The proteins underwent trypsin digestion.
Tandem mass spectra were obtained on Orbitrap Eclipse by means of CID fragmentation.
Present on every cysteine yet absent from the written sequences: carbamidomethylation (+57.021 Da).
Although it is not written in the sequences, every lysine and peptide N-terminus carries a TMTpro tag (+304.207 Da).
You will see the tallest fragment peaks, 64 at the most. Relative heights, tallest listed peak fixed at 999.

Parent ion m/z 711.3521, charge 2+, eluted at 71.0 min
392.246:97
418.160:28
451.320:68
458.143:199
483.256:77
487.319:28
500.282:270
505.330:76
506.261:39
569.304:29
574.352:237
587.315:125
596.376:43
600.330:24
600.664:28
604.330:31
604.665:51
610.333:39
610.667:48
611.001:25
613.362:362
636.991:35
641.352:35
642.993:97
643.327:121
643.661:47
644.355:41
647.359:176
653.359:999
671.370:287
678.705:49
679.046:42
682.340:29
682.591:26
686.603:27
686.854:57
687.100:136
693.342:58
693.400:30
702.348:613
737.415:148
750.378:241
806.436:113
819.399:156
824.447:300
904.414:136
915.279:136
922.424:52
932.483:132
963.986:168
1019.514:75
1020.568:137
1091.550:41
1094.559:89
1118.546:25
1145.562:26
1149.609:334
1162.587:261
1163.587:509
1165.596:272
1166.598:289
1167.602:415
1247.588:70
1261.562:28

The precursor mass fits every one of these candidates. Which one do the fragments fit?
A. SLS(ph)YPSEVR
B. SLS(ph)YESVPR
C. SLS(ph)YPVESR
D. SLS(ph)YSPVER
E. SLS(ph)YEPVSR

The answer is D, SLS(ph)YSPVER. Looking at matched b and y ions, we get 5 for A, 5 for B, 5 for C, 8 for D and 5 for E.

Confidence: 99%
Explained peaks: 500.282 [y(4)], 587.315 [y(5)], 750.378 [y(6)], 392.246 [b(1)], 505.330 [b(2)], 922.424 [b(5)], 1118.546 [b(7)], 1247.588 [b(8)], 483.256 [y(4)-NH3], 569.304 [y(5)-H2O], 819.399 [y(7)-H3PO4], 932.483 [y(8)-H3PO4], 487.319 [b(2)-H2O], 574.352 [b(3)-H3PO4], 737.415 [b(4)-H3PO4], 824.447 [b(5)-H3PO4], 904.414 [b(5)-H2O], 1020.568 [b(7)-H3PO4], 1149.609 [b(8)-H3PO4], 702.348 [precursor-H2O++]